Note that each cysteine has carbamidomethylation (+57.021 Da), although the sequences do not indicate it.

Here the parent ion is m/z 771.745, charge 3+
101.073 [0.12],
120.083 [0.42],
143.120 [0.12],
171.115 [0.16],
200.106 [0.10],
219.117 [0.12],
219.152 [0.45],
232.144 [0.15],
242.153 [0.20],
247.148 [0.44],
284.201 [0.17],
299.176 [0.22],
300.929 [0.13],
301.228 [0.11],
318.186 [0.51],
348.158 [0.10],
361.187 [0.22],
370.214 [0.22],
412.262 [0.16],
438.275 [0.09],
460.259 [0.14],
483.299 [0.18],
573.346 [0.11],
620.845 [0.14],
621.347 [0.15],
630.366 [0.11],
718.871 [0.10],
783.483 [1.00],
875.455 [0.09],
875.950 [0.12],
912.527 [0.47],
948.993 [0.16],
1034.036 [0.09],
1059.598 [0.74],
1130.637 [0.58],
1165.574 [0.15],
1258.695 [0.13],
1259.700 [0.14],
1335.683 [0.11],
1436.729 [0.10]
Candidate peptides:
#1 VFAVFAELTGIDTDTTKEEVK: fairly confident
Mods: none
Chemical formula: C104H165N23O36
Theoretical neutral mass: 2312.1788 Da
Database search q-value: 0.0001
Precursor neutral mass: 2312.213 Da
Residues whose order the peaks leave open: V1-F2, A6-L8, G10-I11, D12-K21
Fragment annotation: immonium F (120.083); a2+ (219.152); b2+ (247.148); b3+ (318.186); internal-FAE (348.158); y13++ (718.871); y16++ (875.455); y16++ M+1 (875.950); y17++ (948.993); y19++ (1034.036); b11-H2O+ (1130.637); y10+ (1165.574); y12+ (1335.683); y13+ (1436.729)
Further peaks fit a co-eluting peptide: LGIQAFEPILVEGR [z=2] - b2+ (171.115); y2+ (232.144); b3+ (284.201); y3+ (361.187); b4+ (412.262); y4+ (460.259); b5+ (483.299); y5+ (573.346); b6+ (630.366); y7+ (783.483); y8+ (912.527); y9+ (1059.598); y11+ (1258.695)

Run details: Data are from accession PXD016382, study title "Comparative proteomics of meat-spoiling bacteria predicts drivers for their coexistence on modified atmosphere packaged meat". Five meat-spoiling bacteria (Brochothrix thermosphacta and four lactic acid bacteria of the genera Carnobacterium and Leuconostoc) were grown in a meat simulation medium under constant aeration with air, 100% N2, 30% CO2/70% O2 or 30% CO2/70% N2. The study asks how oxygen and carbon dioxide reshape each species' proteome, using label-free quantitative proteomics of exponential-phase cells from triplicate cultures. Experimental condition: material: bacterial cells; medium: meat simulation medium; time: exponential growth phase. For digestion, trypsin was used. Recorded with HCD fragmentation (instrument: Q Exactive HF-X).